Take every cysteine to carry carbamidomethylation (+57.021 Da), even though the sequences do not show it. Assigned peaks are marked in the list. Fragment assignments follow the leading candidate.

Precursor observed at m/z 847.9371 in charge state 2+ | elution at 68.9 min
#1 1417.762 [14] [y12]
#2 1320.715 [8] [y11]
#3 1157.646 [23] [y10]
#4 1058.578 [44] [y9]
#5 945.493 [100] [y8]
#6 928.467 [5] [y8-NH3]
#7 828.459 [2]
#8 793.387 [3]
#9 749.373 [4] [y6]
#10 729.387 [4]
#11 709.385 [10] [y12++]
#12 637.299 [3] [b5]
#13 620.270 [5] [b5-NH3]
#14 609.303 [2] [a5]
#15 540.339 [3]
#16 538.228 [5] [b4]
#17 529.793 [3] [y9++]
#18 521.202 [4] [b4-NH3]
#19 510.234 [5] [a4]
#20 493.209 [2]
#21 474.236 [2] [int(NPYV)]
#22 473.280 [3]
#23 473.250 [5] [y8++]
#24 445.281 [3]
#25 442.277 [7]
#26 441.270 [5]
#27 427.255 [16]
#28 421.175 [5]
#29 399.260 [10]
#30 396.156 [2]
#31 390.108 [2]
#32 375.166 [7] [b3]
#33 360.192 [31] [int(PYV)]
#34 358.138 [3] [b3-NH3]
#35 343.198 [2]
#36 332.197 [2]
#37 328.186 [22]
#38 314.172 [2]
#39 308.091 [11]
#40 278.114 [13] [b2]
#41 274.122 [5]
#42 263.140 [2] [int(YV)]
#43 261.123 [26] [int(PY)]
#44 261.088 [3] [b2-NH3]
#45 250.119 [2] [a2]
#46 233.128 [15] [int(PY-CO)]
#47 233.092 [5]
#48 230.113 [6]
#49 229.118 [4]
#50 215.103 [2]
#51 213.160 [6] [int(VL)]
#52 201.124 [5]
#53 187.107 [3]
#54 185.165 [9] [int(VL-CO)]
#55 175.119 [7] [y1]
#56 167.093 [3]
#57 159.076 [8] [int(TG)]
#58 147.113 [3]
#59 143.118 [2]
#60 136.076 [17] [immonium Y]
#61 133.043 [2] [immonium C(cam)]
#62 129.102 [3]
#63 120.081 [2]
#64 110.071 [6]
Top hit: YNPYVLPVQCTGKR
Confidence: 99%
Runners-up: none in contention
Chemical formula: C76H119N21O21S
Calculated monoisotopic mass: 1693.8610 Da
Mass error: -0.8 ppm
Backbone bonds with an ion: 7 of 13
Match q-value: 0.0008
Order taken from the database: Y1-N2, P7-V8, Q9-K13

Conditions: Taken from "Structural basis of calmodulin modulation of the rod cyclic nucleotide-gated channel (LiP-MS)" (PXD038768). Derived from Bos taurus. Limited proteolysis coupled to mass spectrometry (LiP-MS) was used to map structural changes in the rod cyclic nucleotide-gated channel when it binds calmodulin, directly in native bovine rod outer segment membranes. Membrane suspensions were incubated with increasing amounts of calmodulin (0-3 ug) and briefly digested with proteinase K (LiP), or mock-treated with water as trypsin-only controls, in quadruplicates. Sample details: material: rod outer segment membranes. Protein digestion was performed with trypsin. Acquisition: HCD on Orbitrap Exploris 480.